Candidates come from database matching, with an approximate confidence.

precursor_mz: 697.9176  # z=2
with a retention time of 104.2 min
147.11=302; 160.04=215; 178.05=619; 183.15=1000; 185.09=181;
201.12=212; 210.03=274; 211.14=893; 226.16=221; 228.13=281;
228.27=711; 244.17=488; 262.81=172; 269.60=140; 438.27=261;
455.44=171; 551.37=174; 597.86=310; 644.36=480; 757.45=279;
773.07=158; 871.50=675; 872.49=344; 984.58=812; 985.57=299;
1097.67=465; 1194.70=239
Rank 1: LSPLLNIAELSPK
Probability: 99%
Next best: -
Modifications: none
Chemical formula: C64H111N15O19
Matched intensity: 68%
What each peak is: 147.11 y1 | 244.17 y2 | 644.36 y6 | 757.45 y7 | 871.50 y8 | 984.58 y9 | 1097.67 y10 | 1194.70 y11 | 597.86 y11²⁺ | 201.12 b2 | 226.16 y2-H2O | 183.15 int. PL-CO | 185.09 int. SP | 211.14 int. PL | 228.13 int. LN | 438.27 int. PLLN

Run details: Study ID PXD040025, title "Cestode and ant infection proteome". Species of origin: Temnothorax nylanderi. Digestion: trypsin. MS/MS on Q Exactive HF, fragmentation by HCD.